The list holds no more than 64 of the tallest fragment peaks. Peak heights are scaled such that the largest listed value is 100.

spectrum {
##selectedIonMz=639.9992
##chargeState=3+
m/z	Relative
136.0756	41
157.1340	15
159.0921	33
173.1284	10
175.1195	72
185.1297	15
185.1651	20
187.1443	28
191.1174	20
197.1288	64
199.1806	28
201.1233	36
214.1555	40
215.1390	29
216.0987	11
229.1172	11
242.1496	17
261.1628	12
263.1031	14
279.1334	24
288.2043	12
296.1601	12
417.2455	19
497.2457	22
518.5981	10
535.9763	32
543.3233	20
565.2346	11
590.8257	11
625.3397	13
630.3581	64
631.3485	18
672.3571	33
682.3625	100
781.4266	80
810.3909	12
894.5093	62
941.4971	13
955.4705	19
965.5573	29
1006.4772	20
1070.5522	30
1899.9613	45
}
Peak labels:
175.1195: y1 +R
625.3397: y5
682.3625: y6 +G
781.4266: y7 +V
894.5093: y8 +L
965.5573: y9 +A
590.8257: y11^2+ +SQ
672.3571: y12^2+ +Y
242.1496: b2 +QL
296.1601: b3-NH3
214.1555: a2
157.1340: int(LA-CO)
185.1297: int(LA)
216.0987: int(SQ)
263.1031: int(FD)
136.0756: immonium Y
Top candidate: QLAFDYSQALVGHLAER (confident, 98%)
Monoisotopic mass: 1916.9745 Da
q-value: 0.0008
Neutral mass: 1916.976 Da
Order not fixed by the main ion series: Q1-L2, A3-D5, S7-Q8, H13-E16

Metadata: Source species: Pseudomonas aeruginosa BWHPSA046. Sample details: strain: PAO1; material: total cell lysate; extract: streptavidin enrichment of desthiobiotin-clicked proteins. The protease here was trypsin. For these measurements the instrument was Q Exactive Plus. These are deconvoluted peaks, so an ion of higher charge, the precursor included, can appear at its 1+ m/z.